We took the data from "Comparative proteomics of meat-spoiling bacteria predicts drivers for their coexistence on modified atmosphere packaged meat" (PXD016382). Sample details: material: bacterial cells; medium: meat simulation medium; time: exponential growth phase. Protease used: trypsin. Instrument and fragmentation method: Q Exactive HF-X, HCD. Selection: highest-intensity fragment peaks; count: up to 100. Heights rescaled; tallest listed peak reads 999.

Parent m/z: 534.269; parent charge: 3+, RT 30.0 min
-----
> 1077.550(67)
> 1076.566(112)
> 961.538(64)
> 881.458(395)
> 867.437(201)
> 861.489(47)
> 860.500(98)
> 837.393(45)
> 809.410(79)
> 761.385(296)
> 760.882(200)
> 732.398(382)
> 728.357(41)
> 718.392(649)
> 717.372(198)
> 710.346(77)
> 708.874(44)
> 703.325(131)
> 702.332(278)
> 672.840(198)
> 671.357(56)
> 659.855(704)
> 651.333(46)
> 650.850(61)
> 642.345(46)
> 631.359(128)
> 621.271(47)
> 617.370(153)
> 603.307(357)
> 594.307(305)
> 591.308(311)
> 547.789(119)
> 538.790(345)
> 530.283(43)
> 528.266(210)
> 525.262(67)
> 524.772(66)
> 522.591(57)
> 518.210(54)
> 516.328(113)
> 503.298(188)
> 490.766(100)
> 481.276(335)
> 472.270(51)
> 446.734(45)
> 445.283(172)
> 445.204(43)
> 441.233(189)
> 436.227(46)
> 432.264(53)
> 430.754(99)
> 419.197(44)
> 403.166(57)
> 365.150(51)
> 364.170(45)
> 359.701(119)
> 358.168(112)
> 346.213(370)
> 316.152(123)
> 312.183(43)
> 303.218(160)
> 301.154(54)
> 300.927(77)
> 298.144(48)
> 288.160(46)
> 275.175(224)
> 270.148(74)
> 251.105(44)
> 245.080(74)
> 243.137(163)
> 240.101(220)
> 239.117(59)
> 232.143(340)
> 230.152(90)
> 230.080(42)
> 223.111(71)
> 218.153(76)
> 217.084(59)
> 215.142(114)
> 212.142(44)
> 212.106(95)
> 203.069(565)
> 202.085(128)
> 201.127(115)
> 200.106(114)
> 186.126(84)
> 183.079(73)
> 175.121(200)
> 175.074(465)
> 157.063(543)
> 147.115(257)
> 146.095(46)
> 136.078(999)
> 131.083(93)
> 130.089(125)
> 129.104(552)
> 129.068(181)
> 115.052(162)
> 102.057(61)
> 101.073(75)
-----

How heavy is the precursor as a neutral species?
Evaluating 3 × (m/z − 1.00728) gives 1599.785 Da.

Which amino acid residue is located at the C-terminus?
Arginine, R.

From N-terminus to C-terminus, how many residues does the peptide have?
The peptide has 13 residues.

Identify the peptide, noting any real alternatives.
QQYSNVYSQAEKR
Reliability: 99%
Could also be: none found

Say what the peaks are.
ion	m/z
Y immonium	136.078
y6	718.392
y7	881.458
y9-H2O^2+	538.790
y10^2+	591.308
b6-H2O	702.332
b2-NH3	240.101
parent-H2O^3+	528.266
y1	175.121
y11^2+	672.840
y7^2+	441.233
y4	503.298
y2	303.218
y5	631.359
y6^2+	359.701
y9^2+	547.789
y9-H2O	1076.566
y8^2+	490.766
a1	101.073
y9-NH3	1077.550
E immonium	102.057
b2-H2O	239.117
b3-NH3	403.166
int(SNV)	301.154
y3	432.264
int(YSN)	365.150
b5	621.271
y12-NH3^2+	728.357